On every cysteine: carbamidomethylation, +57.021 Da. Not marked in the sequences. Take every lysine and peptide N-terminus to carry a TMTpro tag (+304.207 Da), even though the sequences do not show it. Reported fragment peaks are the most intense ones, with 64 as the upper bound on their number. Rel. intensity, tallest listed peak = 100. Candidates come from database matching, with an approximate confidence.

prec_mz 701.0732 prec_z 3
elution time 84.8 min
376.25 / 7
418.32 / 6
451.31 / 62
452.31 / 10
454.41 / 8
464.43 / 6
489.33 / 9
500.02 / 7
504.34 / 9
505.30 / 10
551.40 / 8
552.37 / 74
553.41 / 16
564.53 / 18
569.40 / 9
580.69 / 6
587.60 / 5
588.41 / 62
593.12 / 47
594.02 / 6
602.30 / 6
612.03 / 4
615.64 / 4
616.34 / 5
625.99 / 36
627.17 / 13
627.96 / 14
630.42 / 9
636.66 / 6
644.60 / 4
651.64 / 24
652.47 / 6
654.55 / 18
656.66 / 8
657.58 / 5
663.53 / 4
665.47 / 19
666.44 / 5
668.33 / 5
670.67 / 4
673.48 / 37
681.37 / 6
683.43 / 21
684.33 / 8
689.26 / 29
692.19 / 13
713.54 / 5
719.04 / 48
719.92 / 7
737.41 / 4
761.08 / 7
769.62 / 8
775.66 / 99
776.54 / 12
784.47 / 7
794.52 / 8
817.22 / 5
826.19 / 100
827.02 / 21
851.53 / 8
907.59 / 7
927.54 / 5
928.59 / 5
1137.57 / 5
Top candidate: NYVLIDDIGEITK
Reliability: 99%
PTMs: only the fixed ones | Formula: C83[13C]14H159N17[15N]4O29 | Calculated monoisotopic mass: 2100.1964 Da | Mass error: +0.7 ppm | Intensity explained: 49% | Bonds covered: 7 of 12 | Protein's organism: Homo sapiens | Residues the ladder does not order: N1-V3, G9-E10
Interpreted peaks: 451.31 -> y1+; 452.31 -> y1+ M+1; 552.37 -> y2+; 553.41 -> y2+ M+1; 569.40 -> b7++; 625.99 -> b8++; 654.55 -> y9++ or b9++; 665.47 -> y3+; 666.44 -> y3+ M+1; 681.37 -> b3+; 719.04 -> b10++; 775.66 -> b11++; 826.19 -> b12++; 851.53 -> y5+; 907.59 -> b5+; 1137.57 -> b7+

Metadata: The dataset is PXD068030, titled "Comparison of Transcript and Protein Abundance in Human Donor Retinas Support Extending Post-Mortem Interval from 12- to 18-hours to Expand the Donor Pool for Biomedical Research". The sample is from Homo sapiens. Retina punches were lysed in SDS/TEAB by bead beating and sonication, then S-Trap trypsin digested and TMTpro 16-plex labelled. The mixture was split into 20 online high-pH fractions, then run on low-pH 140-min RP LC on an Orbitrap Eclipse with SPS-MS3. Sample details: material: retina (macular punch inferior to fovea); mixed in multiplex: post-mortem interval 12 h and 18 h, 7 donors; fraction: high pH fraction 27% acetonitrile. Cleaved with trypsin. Fragmentation: CID; instrument: Orbitrap Eclipse. Fragment m/z values are accurate only to about 0.5.